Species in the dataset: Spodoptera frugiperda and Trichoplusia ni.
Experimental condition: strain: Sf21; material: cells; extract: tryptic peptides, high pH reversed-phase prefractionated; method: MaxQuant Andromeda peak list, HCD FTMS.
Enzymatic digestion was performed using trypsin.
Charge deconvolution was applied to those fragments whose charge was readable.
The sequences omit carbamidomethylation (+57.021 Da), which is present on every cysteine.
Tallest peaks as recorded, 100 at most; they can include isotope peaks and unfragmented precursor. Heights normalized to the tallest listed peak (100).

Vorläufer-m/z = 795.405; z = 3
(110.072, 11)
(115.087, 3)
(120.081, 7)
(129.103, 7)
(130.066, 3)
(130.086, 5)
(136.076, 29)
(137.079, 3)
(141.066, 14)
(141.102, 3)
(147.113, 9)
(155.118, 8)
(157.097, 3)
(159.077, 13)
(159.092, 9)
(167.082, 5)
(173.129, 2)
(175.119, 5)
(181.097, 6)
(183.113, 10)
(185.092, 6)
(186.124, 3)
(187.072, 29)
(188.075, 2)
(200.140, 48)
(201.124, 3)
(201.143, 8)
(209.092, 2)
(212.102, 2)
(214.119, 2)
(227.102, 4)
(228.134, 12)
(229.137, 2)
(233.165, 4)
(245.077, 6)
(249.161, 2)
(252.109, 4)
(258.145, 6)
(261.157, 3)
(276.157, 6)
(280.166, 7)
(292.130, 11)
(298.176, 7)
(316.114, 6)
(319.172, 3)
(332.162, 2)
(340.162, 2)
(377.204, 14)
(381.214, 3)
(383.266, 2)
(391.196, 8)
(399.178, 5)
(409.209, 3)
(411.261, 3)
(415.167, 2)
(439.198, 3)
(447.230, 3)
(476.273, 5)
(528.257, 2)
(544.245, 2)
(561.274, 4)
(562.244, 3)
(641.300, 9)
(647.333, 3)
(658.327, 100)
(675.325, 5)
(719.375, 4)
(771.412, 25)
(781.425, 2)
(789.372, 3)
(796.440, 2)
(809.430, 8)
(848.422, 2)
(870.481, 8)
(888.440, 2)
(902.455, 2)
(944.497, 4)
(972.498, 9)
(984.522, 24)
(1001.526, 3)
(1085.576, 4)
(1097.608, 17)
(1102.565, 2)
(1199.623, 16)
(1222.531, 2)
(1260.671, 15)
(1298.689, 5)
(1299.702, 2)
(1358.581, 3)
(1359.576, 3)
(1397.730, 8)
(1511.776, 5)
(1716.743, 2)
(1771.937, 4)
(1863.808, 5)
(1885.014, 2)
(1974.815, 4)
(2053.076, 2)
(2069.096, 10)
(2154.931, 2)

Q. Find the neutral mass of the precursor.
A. The neutral mass is 2383.193 Da, from (m/z − 1.00728) × 3.

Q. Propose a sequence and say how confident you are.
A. ADEPSLLFNHYINVLPNQGSR - 99%

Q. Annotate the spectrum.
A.
175.119: y(1)
319.172: y(3)
447.230: y(4)
561.274: y(5)
658.327: y(6)
771.412: y(7)
870.481: y(8)
984.522: y(9)
1097.608: y(10)
1260.671: y(11)
1397.730: y(12)
1511.776: y(13)
1771.937: y(15)
1885.014: y(16)
2069.096: y(18)
187.072: b(2)
316.114: b(3)
544.245: y(5)-NH3
641.300: y(6)-NH3
377.204: y(7)-H2O++
159.077: a(2)
157.097: internal PS-CO
167.082: internal PS-H2O
173.129: internal SL-CO
183.113: internal SL-H2O
185.092: internal PS
186.124: internal NV-CO
200.140: internal IN-CO
201.124: internal SL
209.092: internal EP-H2O
212.102: internal PN
214.119: internal NV
227.102: internal EP
228.134: internal IN
245.077: internal DE
252.109: internal NH
280.166: internal PSL-H2O
298.176: internal PSL
340.162: internal PNQ
391.196: internal YIN
399.178: internal FNH
411.261: internal PSLL
528.257: internal NHYI
562.244: internal FNHY
110.072: imm(H)
120.081: imm(F)
136.076: imm(Y)
137.079: imm(Y) isotope
188.075: b(2) isotope
201.143: internal IN-CO isotope
229.137: internal IN isotope

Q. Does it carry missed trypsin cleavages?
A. None were missed.

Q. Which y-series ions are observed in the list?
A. y1, y3, y4, y5, y6, y7, y8, y9, y10, y11, y12, y13, y15, y16 and y18.

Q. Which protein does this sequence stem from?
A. Methyltransferase C9orf114 (LOC118268172, A0A9R0D338, Spodoptera frugiperda), residues 324 to 344 (shared; other genes: 1).

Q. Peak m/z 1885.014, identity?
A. m/z 1885.014 is due to y(16), that is, the last 16 residues (LLFNHYINVLPNQGSR), charge 1+.